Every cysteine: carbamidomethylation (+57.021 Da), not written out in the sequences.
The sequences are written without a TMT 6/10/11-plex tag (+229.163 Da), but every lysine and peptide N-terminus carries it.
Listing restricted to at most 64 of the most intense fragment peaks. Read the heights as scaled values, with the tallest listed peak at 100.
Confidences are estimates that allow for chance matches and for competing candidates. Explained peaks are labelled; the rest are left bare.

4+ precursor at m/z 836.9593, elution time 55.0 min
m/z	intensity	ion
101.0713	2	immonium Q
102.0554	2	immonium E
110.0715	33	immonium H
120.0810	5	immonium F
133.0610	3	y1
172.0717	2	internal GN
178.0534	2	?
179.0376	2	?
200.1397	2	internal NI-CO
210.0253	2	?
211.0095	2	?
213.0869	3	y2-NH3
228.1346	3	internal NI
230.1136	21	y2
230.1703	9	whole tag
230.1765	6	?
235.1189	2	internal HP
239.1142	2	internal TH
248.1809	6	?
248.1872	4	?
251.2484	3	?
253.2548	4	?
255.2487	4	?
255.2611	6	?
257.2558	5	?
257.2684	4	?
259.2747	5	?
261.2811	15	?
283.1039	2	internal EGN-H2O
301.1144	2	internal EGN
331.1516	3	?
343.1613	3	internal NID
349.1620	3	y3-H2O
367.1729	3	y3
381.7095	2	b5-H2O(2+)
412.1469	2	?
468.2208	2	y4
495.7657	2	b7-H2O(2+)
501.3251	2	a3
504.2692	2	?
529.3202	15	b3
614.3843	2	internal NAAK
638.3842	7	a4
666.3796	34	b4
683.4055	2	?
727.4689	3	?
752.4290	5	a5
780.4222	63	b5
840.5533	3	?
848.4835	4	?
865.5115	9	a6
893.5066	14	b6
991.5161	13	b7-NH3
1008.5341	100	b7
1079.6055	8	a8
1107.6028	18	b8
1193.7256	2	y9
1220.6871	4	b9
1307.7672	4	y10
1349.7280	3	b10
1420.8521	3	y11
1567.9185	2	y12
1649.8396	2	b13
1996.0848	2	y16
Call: LGEHNIDVLEGNEQFINAAKIITHPN
ID confidence: 0.99
Elemental formula: C143[13C]8H240N38[15N]2O45 | Backbone bonds with an ion: 17 of 25 | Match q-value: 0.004 | Source protein: Trypsin (P00761) | Observed mass: 3343.808 Da

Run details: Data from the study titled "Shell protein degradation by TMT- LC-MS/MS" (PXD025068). Derived from Spondylus gaederopus. Protease for the digest: trypsin. The mass spectrometer used for acquisition was Q Exactive HF.